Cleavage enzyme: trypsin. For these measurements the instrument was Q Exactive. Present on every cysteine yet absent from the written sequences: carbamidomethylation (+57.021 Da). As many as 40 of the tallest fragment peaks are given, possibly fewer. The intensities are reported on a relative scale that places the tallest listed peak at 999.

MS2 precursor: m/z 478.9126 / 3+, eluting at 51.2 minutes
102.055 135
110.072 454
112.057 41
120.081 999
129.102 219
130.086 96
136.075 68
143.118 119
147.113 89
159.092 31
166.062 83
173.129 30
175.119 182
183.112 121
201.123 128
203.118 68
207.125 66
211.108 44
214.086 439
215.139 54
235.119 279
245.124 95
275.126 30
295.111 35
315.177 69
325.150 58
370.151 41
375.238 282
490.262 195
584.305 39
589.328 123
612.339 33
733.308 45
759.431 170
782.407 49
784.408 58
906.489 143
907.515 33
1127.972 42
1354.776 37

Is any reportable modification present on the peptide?
Yes - oxidation on M2.

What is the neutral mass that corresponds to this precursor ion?
Applying (m/z − 1.00728) × 3 yields 1433.716 Da.

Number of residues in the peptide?
Number of residues: 12.

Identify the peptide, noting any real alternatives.
FM(+15.99)PHFGIVDISR
Estimated probability: 0.99

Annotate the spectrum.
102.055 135 n/a
110.072 454 imm(H)
112.057 41 n/a
120.081 999 imm(F)
129.102 219 n/a
130.086 96 n/a
136.075 68 n/a
143.118 119 n/a
147.113 89 n/a
159.092 31 n/a
166.062 83 n/a
173.129 30 int IS-CO
175.119 182 y1
183.112 121 int IS-H2O
201.123 128 int IS
203.118 68 n/a
207.125 66 int PH-CO
211.108 44 n/a
214.086 439 n/a
215.139 54 n/a
235.119 279 int PH
245.124 95 y2-NH3
275.126 30 n/a
295.111 35 b2
315.177 69 n/a
325.150 58 n/a
370.151 41 n/a
375.238 282 y3
490.262 195 y4
584.305 39 n/a
589.328 123 y5
612.339 33 n/a
733.308 45 b6
759.431 170 y7
782.407 49 n/a
784.408 58 n/a
906.489 143 y8
907.515 33 n/a
1127.972 42 n/a
1354.776 37 n/a